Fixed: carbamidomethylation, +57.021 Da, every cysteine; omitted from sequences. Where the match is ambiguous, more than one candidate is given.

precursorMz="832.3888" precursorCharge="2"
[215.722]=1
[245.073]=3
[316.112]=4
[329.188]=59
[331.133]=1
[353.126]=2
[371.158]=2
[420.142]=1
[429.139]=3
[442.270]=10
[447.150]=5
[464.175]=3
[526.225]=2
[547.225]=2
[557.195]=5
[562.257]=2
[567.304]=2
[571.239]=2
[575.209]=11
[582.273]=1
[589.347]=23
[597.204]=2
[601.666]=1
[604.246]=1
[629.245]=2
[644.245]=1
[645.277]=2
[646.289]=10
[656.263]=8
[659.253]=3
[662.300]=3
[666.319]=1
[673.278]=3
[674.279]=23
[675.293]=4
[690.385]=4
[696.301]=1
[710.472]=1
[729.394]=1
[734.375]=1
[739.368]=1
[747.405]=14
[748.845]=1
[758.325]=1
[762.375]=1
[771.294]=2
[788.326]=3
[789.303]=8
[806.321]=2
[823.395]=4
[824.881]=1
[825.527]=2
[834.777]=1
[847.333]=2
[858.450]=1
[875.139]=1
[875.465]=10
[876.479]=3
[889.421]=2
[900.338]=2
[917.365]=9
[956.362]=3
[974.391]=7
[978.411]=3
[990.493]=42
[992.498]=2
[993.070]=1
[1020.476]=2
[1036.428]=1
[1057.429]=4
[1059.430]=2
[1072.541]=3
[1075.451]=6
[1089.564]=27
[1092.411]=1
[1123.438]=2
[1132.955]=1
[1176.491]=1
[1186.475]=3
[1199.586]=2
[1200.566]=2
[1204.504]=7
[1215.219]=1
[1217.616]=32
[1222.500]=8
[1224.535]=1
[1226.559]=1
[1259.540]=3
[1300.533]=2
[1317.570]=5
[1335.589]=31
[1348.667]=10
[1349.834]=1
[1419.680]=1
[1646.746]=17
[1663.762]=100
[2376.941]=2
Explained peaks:
329.19 → y3+
442.27 → y4+
589.35 → y5+
690.39 → y6+
747.41 → y7+
875.47 → y8+
990.49 → y9+
1089.56 → y10+
1217.62 → y11+
1348.67 → y12+
1419.68 → y13+
245.07 → b2+
316.11 → b3+
447.15 → b4+
575.21 → b5+
674.28 → b6+
789.30 → b7+
917.37 → b8+
974.39 → b9+
1075.45 → b10+
1222.50 → b11+
1335.59 → b12+
729.39 → y7-H2O+
858.45 → y8-NH3+
1072.54 → y10-NH3+
1199.59 → y11-H2O+
666.32 → y12-NH3++
429.14 → b4-H2O+
557.20 → b5-H2O+
656.26 → b6-H2O+
771.29 → b7-H2O+
900.34 → b8-NH3+
956.36 → b9-H2O+
1057.43 → b10-H2O+
1204.50 → b11-H2O+
1317.57 → b12-H2O+
823.40 → precursor-H2O++
1663.76 → precursor+
Sequence: EDAMQVDQGTFIPGR
How sure: confident
Precursor mass error: -2.5 ppm
Share of listed intensity explained: 80%
Cleavages seen: 11 of 14
Protein's organism: Periconia digitata
Measured neutral mass: 1662.763 Da
Order not shown by the fragments: E1-D2, P13-R15

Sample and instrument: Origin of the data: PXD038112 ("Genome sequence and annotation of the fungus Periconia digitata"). Derived from Periconia digitata. Sample conditions: strain: Y3 (CNCM I-4278); material: mycelium. Protease: trypsin. The experiment used timsTOF Pro as its mass spectrometer.